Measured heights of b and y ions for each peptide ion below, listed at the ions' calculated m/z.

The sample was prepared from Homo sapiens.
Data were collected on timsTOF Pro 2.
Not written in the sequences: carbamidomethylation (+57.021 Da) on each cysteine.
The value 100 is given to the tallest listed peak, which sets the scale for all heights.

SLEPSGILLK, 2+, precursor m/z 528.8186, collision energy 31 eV
373.281/20 = y3+;
486.365/16 = y4+;
543.386/39 = y5+;
630.419/26 = y6+;
727.471/100 = y7+;
856.514/20 = y8+

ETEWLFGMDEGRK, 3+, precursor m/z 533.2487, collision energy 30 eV
368.176/57 = y6++;
396.687/93 = y7++;
470.221/100 = y8++;
489.278/43 = y4+;
526.763/88 = y9++;
546.219/54 = b4+;
604.305/72 = y5+;
619.803/64 = y10++;
684.324/79 = y11++;
734.848/100 = y12++;
735.345/43 = y6+;
792.367/76 = y7+;
863.393/45 = b7+;
939.435/63 = y8+;
1238.599/14 = y10+

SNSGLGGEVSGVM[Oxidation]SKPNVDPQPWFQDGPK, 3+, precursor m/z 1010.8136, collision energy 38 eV
516.241/51 = b6+;
600.296/93 = y10++;
702.305/52 = b8+;
707.344/71 = y12++;
801.374/69 = b9+;
888.406/56 = b10+;
916.428/100 = b19++;
974.473/45 = y8+;
993.973/87 = y17++;
1199.584/37 = y10+;
1371.663/91 = y26++;
1406.658/33 = b15+

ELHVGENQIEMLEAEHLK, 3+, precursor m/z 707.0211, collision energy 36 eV
243.134/38 = b2+;
260.197/58 = y2+;
380.193/100 = b3+;
397.256/30 = y3+;
454.217/48 = b8++;
479.261/50 = b4+;
510.759/7 = b9++;
526.298/64 = y4+;
536.283/77 = b5+;
550.276/49 = y9++;
575.280/70 = b10++;
597.336/56 = y5+;
665.325/57 = b6+;
726.378/20 = y6+;
779.368/22 = b7+;
797.383/34 = b14++;
820.901/78 = y14++;
839.462/34 = y7+;
870.435/45 = y15++;
907.427/33 = b8+;
970.503/58 = y8+;
1020.511/28 = b9+;
1099.545/70 = y9+;
1149.553/54 = b10+;
1212.629/28 = y10+;
1280.594/34 = b11+

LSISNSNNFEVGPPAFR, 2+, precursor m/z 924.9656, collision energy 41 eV
314.207/71 = b3+;
322.187/77 = y2+;
587.330/28 = y5+;
644.352/100 = y6+;
743.420/31 = y7+;
872.462/25 = y8+;
1019.531/78 = y9+;
1133.574/30 = y10+;
1205.580/43 = b11+;
1247.617/48 = y11+;
1262.601/13 = b12+;
1334.649/53 = y12+;
1535.724/24 = y14+

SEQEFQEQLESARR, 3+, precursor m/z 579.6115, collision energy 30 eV
217.082/12 = b2+;
309.670/1 = y5++;
331.220/5 = y2+;
345.140/10 = b3+;
366.212/12 = y6++;
402.257/1 = y3+;
430.241/16 = y7++;
474.183/26 = b4+;
489.289/11 = y4+;
494.762/21 = y8++;
558.791/34 = y9++;
618.332/7 = y5+;
621.251/5 = b5+;
632.326/98 = y10++;
696.847/81 = y11++;
731.416/11 = y6+;
749.310/5 = b6+;
760.876/100 = y12++;
825.398/13 = y13++;
859.474/3 = y7+;
878.353/4 = b7+;
988.517/6 = y8+;
1116.576/3 = y9+;
1263.644/2 = y10+

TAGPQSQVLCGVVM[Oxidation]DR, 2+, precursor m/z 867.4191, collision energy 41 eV
437.181/100 = y3+;
455.225/82 = b5+;
536.250/85 = y4+;
635.318/54 = y5+;
670.315/97 = b7+;
692.340/77 = y6+;
769.384/70 = b8+;
852.370/90 = y7+;
882.468/11 = b9+;
965.454/84 = y8+;
1042.499/32 = b10+;
1064.523/46 = y9+;
1198.589/52 = b12+

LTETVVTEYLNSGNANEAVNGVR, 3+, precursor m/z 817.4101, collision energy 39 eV
274.187/45 = y2+;
331.209/10 = y3+;
344.182/65 = b3+;
445.229/26 = b4+;
445.252/50 = y4+;
465.244/58 = y9++;
544.298/72 = b5+;
544.320/87 = y5+;
550.776/58 = y11++;
615.357/80 = y6+;
643.366/36 = b6+;
651.313/47 = y13++;
744.400/44 = y7+;
744.414/38 = b7+;
789.387/52 = y15++;
858.443/44 = y8+;
873.456/42 = b8+;
904.432/62 = y17++;
929.480/44 = y9+;
953.966/49 = y18++;
1036.520/46 = b9+;
1043.523/50 = y10+;
1100.544/100 = y11+;
1187.576/23 = y12+;
1301.619/35 = y13+

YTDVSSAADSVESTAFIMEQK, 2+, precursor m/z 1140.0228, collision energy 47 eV
380.145/43 = b3+;
479.214/60 = b4+;
535.254/80 = y4+;
566.246/100 = b5+;
648.339/52 = y5+;
653.278/58 = b6+;
724.315/54 = b7+;
795.352/55 = b8+;
795.407/34 = y6+;
866.444/44 = y7+;
997.411/52 = b10+;
1054.524/47 = y9+;
1096.479/35 = b11+;
1183.566/42 = y10+

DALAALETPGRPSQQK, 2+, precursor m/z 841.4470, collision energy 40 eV
300.155/78 = b3+;
371.193/95 = b4+;
403.230/69 = y3+;
442.230/49 = b5+;
555.314/22 = b6+;
587.315/58 = y5+;
684.356/77 = b7+;
785.404/72 = b8+;
800.437/43 = y7+;
897.490/61 = y8+;
998.538/64 = y9+;
1095.579/67 = b11+;
1127.580/100 = y10+;
1240.664/28 = y11+

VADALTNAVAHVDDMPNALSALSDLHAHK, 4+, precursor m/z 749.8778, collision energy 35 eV
286.140/37 = b3+;
470.261/26 = b5+;
492.268/35 = y4+;
539.786/51 = y10++;
571.309/36 = b6+;
605.352/63 = y5+;
696.841/100 = b14++;
720.379/30 = y6+;
737.394/60 = y14++;
802.914/46 = y15++;
807.411/10 = y7+;
810.888/72 = b16++;
867.909/61 = b17++;
920.495/54 = y8+;
1078.564/14 = y10+;
1191.648/47 = y11+;
1425.696/56 = b28++

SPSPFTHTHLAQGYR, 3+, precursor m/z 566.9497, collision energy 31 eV
395.204/87 = y3+;
422.725/20 = y7++;
473.249/99 = y8++;
496.733/71 = b9++;
523.262/75 = y4+;
541.778/57 = y9++;
588.793/67 = b11++;
592.302/87 = y10++;
594.299/56 = y5+;
665.836/54 = y11++;
707.383/51 = y6+;
714.363/74 = y12++;
757.879/100 = y13++;
806.405/54 = y14++;
844.442/62 = y7+;
855.400/32 = b8+;
945.490/51 = y8+;
992.458/4 = b9+;
1082.549/39 = y9+;
1105.542/24 = b10+;
1183.597/21 = y10+

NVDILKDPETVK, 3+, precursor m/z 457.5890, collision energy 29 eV
246.181/34 = y2+;
287.166/67 = y5++;
342.208/35 = b6++;
347.229/41 = y3+;
408.727/49 = y7++;
465.269/41 = y8++;
476.271/28 = y4+;
521.811/42 = y9++;
555.314/24 = b5+;
573.324/100 = y5+;
579.324/47 = y10++;
628.858/37 = y11++;
688.351/81 = y6+;
798.436/33 = b7+;
816.446/43 = y7+;
929.530/12 = y8+